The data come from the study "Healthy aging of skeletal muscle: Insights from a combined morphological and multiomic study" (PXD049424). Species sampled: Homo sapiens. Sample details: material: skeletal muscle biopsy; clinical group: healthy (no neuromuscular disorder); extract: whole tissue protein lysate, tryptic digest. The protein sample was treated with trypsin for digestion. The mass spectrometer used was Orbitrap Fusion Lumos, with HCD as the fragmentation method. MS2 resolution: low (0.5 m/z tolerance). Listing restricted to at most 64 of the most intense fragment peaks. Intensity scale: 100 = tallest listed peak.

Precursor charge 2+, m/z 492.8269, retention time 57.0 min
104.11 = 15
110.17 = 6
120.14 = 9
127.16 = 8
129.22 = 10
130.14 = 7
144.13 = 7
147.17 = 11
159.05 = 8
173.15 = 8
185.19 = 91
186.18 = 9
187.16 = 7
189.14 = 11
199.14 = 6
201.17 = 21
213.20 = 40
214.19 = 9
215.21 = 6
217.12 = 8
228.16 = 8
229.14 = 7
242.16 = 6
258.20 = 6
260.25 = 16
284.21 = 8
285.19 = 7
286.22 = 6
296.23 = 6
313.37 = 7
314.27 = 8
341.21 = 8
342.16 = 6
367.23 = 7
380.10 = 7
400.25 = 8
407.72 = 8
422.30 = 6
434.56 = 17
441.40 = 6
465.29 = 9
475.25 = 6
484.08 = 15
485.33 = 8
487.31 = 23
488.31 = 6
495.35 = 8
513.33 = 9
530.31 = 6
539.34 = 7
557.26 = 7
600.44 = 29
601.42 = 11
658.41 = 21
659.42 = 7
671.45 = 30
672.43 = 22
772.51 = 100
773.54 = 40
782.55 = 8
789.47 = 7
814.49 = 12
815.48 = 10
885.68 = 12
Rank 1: VLTALGGILK
How sure: 0.99
Not ruled out: none close
Cleavages seen: 7 of 9 | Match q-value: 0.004 | Order not fixed by the main ion series: G6-I8
Annotated peaks:
ion	m/z
y1	147.17
y2	260.25
y5	487.31
y6	600.44
y7	671.45
y8	772.51
y9	885.68
b2	213.20
b3	314.27
y1-H2O	129.22
y2-H2O	242.16
b3-H2O	296.23
b4-H2O	367.23
a2	185.19
precursor-H2O(2+)	484.08
y5 iso1	488.31
y6 iso1	601.42
y8 iso1	773.54